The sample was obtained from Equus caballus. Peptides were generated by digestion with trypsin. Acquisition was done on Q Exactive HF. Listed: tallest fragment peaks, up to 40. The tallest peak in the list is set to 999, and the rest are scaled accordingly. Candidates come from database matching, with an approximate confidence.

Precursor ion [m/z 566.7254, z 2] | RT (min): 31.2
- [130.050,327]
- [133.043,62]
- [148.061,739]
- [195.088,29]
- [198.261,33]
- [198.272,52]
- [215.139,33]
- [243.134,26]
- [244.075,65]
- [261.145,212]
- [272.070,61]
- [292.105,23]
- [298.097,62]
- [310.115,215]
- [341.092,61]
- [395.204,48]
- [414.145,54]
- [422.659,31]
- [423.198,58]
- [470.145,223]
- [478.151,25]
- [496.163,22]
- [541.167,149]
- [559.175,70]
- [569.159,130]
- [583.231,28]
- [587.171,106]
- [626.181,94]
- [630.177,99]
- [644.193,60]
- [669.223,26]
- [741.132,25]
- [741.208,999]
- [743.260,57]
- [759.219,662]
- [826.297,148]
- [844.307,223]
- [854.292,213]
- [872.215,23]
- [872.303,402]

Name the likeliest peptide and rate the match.
EC[Carbamidomethyl]C[Carbamidomethyl]HGDLLE - high, 99%

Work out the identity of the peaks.
130.05 y1-H2O, 133.04 C(cam) immonium, 148.06 y1, 195.09 internal HG, 243.13 y2-H2O, 261.15 y2, 272.07 b2-H2O, 298.10 internal C[Carbamidomethyl]H, 310.12 internal HGD, 423.20 internal HGDL, 470.15 internal C[Carbamidomethyl]HGD, 559.18 a4, 569.16 b4-H2O, 587.17 b4, 626.18 b5-H2O, 644.19 b5, 741.21 b6-H2O, 759.22 b6, 844.31 a7, 854.29 b7-H2O, 872.30 b7

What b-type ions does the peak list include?
b4, b5, b6 and b7.

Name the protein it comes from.
Albumin (ALB, P35747), residues 267 to 275; number of other genes with the same peptide: 2.

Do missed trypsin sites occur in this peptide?
No, none.